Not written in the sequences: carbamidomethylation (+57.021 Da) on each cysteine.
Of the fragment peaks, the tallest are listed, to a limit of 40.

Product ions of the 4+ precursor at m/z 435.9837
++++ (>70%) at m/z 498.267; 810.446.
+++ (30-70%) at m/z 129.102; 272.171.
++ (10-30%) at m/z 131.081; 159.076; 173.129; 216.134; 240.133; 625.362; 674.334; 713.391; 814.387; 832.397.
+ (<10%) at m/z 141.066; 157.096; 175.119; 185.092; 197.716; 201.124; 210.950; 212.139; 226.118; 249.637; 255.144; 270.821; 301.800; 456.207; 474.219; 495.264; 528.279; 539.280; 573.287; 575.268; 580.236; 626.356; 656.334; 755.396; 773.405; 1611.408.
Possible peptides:
1. GTVTDKETVPSKPEPR - 99%
Formula: C74H125N21O27 | Precursor error: +0.2 ppm | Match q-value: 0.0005 | From protein: Mucin-7 protein (SMACR_00497, A0A8S9A2Q8) | Taxon: Sordaria macrospora | Neutral mass: 1739.906 Da | Stretches of unproven order: G1-T2, T4-D5, K6-T8, P13-E14
Interpreted peaks:
131.081 → a2
141.066 → b2-H2O
157.096 → int. PS-CO
159.076 → b2
173.129 → int. TV-CO
175.119 → y1
185.092 → int. PS
201.124 → int. TV
216.134 → int. SK
240.133 → b3-H2O
249.637 → y4²⁺
255.144 → y2-NH3
270.821 → y7³⁺
272.171 → y2
456.207 → b5-H2O
474.219 → b5
495.264 → y13³⁺
498.267 → y4
528.279 → y14³⁺
539.280 → int. PSKPE
626.356 → y5
713.391 → y6
810.446 → y7
814.387 → b8-H2O
832.397 → b8

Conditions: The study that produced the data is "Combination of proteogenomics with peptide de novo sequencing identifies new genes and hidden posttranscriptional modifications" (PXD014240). The sample is from Sordaria macrospora. Experimental condition: strain: R19027 (wild type); genotype: wild type; genome: PRJNA391581; material: mycelium; time: 7 days; medium: BMM liquid medium; method: trypsin digestion, pH 8. Proteins were subjected to digestion with trypsin.